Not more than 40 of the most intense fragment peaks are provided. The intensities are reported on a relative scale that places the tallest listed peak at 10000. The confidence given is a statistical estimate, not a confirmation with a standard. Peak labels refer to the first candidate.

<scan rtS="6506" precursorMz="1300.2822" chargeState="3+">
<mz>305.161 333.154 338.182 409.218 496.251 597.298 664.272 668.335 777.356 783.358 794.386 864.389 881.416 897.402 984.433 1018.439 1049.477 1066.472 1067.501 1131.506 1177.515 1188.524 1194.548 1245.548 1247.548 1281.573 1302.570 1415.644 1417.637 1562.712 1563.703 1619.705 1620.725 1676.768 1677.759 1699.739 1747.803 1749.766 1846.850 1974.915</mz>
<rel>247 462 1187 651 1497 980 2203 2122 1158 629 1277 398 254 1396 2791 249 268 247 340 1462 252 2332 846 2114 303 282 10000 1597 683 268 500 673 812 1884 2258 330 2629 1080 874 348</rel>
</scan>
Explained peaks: {"1302.570": "y13+", "984.433": "y9+", "1747.803": "y18+", "1188.524": "y11+", "1677.759": "y17+ 13C", "664.272": "b6-NH3+", "668.335": "y6+", "1245.548": "y12+", "1676.768": "y17+", "1415.644": "y14+", "496.251": "y4+", "1131.506": "y10+", "897.402": "y8+", "794.386": "b7+", "338.182": "y2+", "777.356": "b7-NH3+", "597.298": "y5+", "1846.850": "y19+", "1194.548": "b11+", "409.218": "y3+", "783.358": "y7+", "1563.703": "y15+ 13C", "333.154": "b3+", "864.389": "b8-NH3+", "1974.915": "y21+", "1281.573": "b12+", "1562.712": "y15+", "1049.477": "b10-NH3+", "881.416": "b8+", "1177.515": "b11-NH3+", "305.161": "a3+"}
Suggested sequence: QGFSNFLSGQQSSSEGGLLGAVAGGFLGGGFSNDATSAYR, 0.99
Mods: none
Chemical formula: C169H252N48O59
Precursor mass error: +1.4 ppm
Explained intensity: 91%
Cleavages seen: 23 of 39
Protein: Uncharacterized protein (SMACR_02856, A0A8S8ZPR3)
Residues: 613-652
Taxon: Sordaria macrospora

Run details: The sample was sourced from Sordaria macrospora. Experimental condition: strain: R19027 (wild type); genotype: wild type; genome: PRJNA391581; material: mycelium; time: 7 days; medium: BMM liquid medium; method: trypsin digestion, pH 8. For digestion, trypsin was used.